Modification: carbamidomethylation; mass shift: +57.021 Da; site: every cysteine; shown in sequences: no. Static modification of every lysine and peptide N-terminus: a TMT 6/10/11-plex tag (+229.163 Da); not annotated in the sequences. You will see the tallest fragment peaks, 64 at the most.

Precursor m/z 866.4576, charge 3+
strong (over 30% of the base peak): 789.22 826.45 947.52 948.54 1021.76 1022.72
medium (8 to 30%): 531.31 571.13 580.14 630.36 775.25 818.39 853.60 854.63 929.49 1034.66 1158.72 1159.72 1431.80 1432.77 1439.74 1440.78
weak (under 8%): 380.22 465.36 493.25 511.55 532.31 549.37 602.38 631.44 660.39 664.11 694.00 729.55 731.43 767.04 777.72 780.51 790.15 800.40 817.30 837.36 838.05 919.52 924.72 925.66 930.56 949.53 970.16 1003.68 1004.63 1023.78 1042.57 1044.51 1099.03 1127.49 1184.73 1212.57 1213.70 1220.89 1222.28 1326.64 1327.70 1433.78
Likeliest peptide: GEDEASEPPAGGLHPAPLQLGLGR, confident, 99%
Modified residues: only the fixed ones
Molecular formula: C110[13C]4H182N31[15N]O37
Error: +2.4 ppm
Protein's organism: Homo sapiens
Measured neutral mass: 2596.351 Da
Order not shown by the fragments: G1-D3, P9-A10, P17-R24
Fragment ions: 511.55 y_10^2 | 531.31 b_3 | 532.31 b_3 isotope | 580.14 y_11^2 | 660.39 b_4 | 731.43 b_5 | 777.72 y_16^2 | 789.22 b_14^2 | 800.40 b_6-H2O | 818.39 b_6 | 826.45 y_17^2 | 837.36 b_15^2 | 853.60 y_8 | 854.63 y_8 isotope | 919.52 a_7 | 924.72 y_9 | 929.49 b_7-H2O | 930.56 b_7-H2O isotope | 947.52 b_7 | 948.54 b_7 isotope | 1003.68 y_10-H2O | 1021.76 y_10 | 1022.72 y_10 isotope | 1044.51 b_8 | 1158.72 y_11 | 1212.57 b_10 | 1213.70 b_10 isotope | 1326.64 b_12 | 1439.74 b_13 | 1440.78 b_13 isotope

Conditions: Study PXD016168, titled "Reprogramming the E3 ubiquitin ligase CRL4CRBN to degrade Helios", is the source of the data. Derived from Homo sapiens. Conditions of this sample: run type: fraction series; strain: Jurkat; material: cells; health: T-cell acute lymphoblastic leukemia cell line; time: 4 hours; tmt channels: vehicle (DMSO) x3, ALV1 1 µM, ALV2 1 µM; fraction: 19. The proteins had been digested by trypsin. Run on Orbitrap Fusion Lumos, fragmented with CID. Fragment m/z values are accurate only to about 0.5.